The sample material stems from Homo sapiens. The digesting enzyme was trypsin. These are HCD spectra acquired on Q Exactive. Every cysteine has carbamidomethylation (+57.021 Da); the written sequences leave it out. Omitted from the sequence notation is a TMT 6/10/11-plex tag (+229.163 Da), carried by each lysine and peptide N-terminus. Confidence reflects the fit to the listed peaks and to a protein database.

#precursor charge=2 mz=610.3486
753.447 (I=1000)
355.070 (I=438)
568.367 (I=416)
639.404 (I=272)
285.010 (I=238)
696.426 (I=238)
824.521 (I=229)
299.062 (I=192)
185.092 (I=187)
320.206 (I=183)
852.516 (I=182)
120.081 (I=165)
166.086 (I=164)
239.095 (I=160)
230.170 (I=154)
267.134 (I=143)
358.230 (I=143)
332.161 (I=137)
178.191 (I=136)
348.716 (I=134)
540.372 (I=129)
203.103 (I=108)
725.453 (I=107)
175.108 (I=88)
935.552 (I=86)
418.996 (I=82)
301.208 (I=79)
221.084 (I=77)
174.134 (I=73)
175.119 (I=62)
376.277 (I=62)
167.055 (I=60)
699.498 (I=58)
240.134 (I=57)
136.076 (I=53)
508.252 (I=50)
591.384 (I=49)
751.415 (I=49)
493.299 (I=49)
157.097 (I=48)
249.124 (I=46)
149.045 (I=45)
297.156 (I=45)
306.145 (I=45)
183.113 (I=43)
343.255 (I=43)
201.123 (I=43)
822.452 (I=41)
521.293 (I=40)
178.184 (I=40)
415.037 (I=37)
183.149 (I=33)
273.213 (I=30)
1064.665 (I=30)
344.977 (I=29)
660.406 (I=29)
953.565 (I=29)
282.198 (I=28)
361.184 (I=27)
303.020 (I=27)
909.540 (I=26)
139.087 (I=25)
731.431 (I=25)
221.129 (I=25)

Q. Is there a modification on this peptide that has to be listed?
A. No, nothing to report.

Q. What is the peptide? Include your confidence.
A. AGPLAGGVTTF, probability 99%

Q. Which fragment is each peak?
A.
166.086  y1
267.134  y2
301.208  b1
358.230  b2
568.367  b4
639.404  b5
696.426  b6
753.447  b7
852.516  b8
953.565  b9
249.124  y2-H2O
935.552  b9-H2O
273.213  a1
540.372  a4
725.453  a7
824.521  a8
157.097  internal GV
175.108  internal TT-CO
183.113  internal VT-H2O
185.092  internal TT-H2O
201.123  internal VT
203.103  internal TT
120.081  imm F
230.170  whole tag

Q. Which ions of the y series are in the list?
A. y1 and y2.

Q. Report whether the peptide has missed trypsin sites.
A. None were missed.

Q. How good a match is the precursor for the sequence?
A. The computed m/z is 610.3478; the error is therefore +1.2 ppm.